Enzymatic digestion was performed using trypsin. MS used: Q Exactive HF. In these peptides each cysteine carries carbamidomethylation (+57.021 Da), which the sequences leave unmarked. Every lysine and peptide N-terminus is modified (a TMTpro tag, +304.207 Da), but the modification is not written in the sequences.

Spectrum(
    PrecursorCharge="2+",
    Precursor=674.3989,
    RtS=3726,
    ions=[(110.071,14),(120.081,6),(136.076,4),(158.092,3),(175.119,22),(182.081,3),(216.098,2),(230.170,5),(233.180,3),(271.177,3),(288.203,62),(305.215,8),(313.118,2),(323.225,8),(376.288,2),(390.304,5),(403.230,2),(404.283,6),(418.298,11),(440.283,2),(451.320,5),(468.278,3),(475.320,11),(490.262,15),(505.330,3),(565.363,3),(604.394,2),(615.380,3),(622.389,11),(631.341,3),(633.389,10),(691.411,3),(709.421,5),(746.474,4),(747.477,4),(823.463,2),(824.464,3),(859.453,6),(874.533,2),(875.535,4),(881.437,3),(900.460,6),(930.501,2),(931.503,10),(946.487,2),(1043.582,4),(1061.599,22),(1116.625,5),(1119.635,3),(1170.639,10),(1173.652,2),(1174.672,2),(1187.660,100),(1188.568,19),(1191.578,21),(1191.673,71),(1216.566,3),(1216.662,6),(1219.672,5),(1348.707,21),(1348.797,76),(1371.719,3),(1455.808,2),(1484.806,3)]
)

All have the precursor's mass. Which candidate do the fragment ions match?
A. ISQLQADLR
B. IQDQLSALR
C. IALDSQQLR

A (ISQLQADLR). b and y ion matches: 9 for A, 4 for B and 6 for C.

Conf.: secure, 99%
Explained peaks:
158.09,y1-NH3
175.12,y1
271.18,y2-NH3
288.20,y2
305.22,intact tag
390.30,a1
403.23,y3
418.30,b1
505.33,b2
615.38,b3-H2O
633.39,b3
746.47,b4
874.53,b5
930.50,y8